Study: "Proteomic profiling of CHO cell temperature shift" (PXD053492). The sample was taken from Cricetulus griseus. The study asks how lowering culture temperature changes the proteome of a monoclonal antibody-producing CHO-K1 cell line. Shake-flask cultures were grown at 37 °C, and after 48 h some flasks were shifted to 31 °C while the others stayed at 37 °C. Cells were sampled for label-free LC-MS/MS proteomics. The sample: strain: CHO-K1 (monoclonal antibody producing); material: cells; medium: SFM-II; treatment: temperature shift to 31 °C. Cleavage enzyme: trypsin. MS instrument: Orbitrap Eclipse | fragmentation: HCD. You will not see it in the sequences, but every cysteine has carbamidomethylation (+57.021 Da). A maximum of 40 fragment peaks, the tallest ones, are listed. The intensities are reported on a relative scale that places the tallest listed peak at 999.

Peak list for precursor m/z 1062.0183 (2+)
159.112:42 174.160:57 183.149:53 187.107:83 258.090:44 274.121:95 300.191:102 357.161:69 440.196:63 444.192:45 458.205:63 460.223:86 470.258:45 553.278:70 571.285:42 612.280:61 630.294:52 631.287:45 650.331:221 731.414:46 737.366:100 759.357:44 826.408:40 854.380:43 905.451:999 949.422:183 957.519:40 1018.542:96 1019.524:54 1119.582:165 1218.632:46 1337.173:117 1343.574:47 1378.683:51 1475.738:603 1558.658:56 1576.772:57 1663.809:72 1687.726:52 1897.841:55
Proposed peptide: SVLCSTPCVTIPASPFMQK
ID confidence: high, 99%
Modifications: only the fixed ones
Formula: C92H151N23O28S3
Calculated mass: 2122.0261 Da
Explained intensity: 73%
Backbone bonds with an ion: 12 of 18
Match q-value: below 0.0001
Source protein: Lymphokine-activated killer T-cell-originated protein kinase (Pbk, G3HNI7)
Residues: 19-37
Protein's organism: Cricetulus griseus
Order taken from the database: S1-V2, C8-V9, P12-A13, F16-K19
Peak annotations:
159.112 42 a2
174.160 57 unknown
183.149 53 unknown
187.107 83 b2
258.090 44 internal PC
274.121 95 internal LC
300.191 102 b3
357.161 69 internal PCV
440.196 63 unknown
444.192 45 unknown
458.205 63 internal TPCV
460.223 86 b4
470.258 45 unknown
553.278 70 y4
571.285 42 internal PCVTI
612.280 61 unknown
630.294 52 b6-H2O
631.287 45 internal PASPFM
650.331 221 y5
731.414 46 unknown
737.366 100 y6
759.357 44 unknown
826.408 40 unknown
854.380 43 unknown
905.451 999 y8
949.422 183 unknown
957.519 40 unknown
1018.542 96 y9
1019.524 54 unknown
1119.582 165 y10
1218.632 46 unknown
1337.173 117 unknown
1343.574 47 unknown
1378.683 51 y12
1475.738 603 y13
1558.658 56 unknown
1576.772 57 y14
1663.809 72 y15
1687.726 52 unknown
1897.841 55 unknown